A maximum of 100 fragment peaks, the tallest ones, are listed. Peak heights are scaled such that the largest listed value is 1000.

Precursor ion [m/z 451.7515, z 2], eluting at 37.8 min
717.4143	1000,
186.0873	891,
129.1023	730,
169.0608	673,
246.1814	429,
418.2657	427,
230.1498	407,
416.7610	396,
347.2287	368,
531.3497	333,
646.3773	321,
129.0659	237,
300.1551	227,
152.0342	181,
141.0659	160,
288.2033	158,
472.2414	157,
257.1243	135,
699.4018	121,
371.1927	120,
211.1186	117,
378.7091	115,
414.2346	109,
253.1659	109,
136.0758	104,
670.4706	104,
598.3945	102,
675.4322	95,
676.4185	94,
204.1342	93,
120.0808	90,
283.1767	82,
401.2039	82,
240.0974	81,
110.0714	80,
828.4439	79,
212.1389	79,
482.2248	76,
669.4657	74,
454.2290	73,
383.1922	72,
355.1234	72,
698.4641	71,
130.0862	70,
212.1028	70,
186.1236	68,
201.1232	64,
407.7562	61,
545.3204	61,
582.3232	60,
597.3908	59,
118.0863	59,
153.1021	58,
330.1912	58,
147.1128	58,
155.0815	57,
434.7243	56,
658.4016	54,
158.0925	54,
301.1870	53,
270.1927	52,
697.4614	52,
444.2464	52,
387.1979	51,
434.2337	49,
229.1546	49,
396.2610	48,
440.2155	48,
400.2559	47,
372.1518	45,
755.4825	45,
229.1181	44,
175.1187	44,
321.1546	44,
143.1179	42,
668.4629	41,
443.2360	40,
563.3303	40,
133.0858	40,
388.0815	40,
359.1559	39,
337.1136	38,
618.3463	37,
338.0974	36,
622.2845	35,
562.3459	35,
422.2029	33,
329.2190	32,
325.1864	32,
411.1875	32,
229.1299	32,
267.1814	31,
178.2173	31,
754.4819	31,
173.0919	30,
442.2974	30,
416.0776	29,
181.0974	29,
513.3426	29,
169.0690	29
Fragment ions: 118.0863 y1, 155.0815 internal AT-H2O, 158.0925 a2, 169.0608 b2-NH3, 173.0919 internal AT, 186.0873 b2, 201.1232 y4-NH3(2+), 212.1389 internal TK-H2O, 229.1181 internal DL, 229.1299 a3, 229.1546 y2-NH3, 230.1498 internal TK, 240.0974 b3-NH3, 246.1814 y2, 257.1243 b3, 283.1767 internal ATK-H2O, 300.1551 internal ADL, 301.1870 internal ATK, 329.2190 y3-H2O, 347.2287 y3, 355.1234 b4-NH3, 371.1927 internal ADLA, 372.1518 b4, 400.2559 y4-H2O, 401.2039 internal DLAT, 414.2346 y8-H2O(2+), 418.2657 y4, 443.2360 prec-NH3(2+), 513.3426 y5-H2O, 531.3497 y5, 646.3773 y6, 699.4018 y7-H2O, 717.4143 y7, 828.4439 y8-NH3
First choice: GQADLATKV
Confidence: 0.99
PTMs: none; Calculated mass: 901.4869 Da; Mass error: +1.7 ppm; Intensity explained: 55%; Backbone bonds with an ion: 7 of 8; From protein: Constitutive coactivator of PPAR-gamma-like protein 2 (FAM120C, Q9NX05); Protein positions: 878-886; Organism: Homo sapiens; Precursor neutral mass: 901.488 Da

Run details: Biological source: Homo sapiens. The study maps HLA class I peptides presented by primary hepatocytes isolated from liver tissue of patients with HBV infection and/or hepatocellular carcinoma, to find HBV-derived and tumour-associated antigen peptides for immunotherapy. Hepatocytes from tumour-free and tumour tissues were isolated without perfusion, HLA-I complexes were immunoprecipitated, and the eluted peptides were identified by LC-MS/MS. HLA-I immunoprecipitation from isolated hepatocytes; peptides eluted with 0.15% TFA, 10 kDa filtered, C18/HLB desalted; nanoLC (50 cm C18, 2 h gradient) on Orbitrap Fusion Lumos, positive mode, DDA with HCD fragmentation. No protease step here; the peptides were measured undigested. Spectra were acquired by HCD fragmentation; the instrument was Orbitrap Fusion Lumos.